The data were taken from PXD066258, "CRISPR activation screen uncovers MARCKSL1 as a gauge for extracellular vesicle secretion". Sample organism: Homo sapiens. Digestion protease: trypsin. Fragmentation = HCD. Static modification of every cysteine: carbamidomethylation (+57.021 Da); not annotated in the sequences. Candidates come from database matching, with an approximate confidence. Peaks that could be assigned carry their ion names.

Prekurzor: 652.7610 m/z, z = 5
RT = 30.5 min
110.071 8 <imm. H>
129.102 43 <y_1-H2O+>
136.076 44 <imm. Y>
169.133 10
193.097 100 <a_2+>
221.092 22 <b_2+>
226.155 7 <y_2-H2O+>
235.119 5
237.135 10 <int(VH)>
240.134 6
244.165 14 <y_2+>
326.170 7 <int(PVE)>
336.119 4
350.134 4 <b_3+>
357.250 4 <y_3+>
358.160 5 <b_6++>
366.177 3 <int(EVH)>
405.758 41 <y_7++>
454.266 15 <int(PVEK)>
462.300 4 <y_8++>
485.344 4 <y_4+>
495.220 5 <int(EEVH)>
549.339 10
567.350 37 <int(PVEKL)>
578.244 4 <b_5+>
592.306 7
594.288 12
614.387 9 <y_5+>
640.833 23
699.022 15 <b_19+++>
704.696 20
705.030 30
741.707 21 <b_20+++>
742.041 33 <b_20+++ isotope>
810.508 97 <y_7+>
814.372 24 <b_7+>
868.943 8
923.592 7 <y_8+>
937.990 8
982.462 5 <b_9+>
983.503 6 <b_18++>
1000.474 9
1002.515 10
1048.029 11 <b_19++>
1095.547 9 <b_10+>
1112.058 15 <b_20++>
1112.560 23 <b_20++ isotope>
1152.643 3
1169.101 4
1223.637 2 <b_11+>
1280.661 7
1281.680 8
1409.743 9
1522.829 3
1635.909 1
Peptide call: GYEEVHVPALKPKPFGSEEQLLPVEKLPK isolated at M+1
Probability: 90%
Modifications: none; Calculated mass: 3257.7700 Da; Explained intensity: 77%; Protein match: U5 small nuclear ribonucleoprotein 200 kDa helicase (SNRNP200, O75643)